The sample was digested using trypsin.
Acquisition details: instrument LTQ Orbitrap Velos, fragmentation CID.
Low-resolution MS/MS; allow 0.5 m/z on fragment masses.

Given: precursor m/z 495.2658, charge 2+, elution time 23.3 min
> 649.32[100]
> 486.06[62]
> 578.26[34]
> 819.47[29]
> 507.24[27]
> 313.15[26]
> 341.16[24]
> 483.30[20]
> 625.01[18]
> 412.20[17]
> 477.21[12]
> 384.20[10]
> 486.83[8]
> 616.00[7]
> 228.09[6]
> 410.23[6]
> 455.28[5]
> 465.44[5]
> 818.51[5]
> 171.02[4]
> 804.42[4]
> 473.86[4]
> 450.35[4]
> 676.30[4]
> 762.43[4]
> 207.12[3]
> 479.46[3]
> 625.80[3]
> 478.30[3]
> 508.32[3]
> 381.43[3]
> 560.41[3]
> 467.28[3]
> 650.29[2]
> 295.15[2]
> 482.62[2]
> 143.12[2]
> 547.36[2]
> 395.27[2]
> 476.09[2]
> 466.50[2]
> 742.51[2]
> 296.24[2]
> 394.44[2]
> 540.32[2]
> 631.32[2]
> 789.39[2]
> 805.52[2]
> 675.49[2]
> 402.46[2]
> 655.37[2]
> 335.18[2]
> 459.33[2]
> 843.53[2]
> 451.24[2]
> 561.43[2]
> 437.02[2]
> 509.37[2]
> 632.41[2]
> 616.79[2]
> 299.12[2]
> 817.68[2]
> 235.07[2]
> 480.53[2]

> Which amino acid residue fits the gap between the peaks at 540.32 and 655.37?
With a residue mass of 115.03, aspartate (D) matches the gap of 115.05.

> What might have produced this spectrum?
GLGIAAGDTSK - high, 99%

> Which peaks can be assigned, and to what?
- 143.12: a_2
- 171.02: b_2
- 228.09: b_3
- 313.15: a_4
- 335.18: y_3
- 341.16: b_4
- 384.20: a_5
- 410.23: y_9++
- 412.20: b_5
- 450.35: y_4
- 455.28: a_6
- 483.30: b_6
- 486.06: parent-H2O++
- 507.24: y_5
- 508.32: y_5 13C
- 540.32: b_7
- 578.26: y_6
- 631.32: y_7-H2O
- 649.32: y_7
- 650.29: y_7 13C
- 655.37: b_8
- 762.43: y_8
- 819.47: y_9

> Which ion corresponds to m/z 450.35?
The ion y_4 accounts for m/z 450.35: the last 4 residues (DTSK), charge 1+.

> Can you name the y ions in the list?
y3, y4, y5, y6, y7, y8 and y9.

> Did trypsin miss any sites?
None were missed.

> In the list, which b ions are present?
b2, b3, b4, b5, b6, b7 and b8.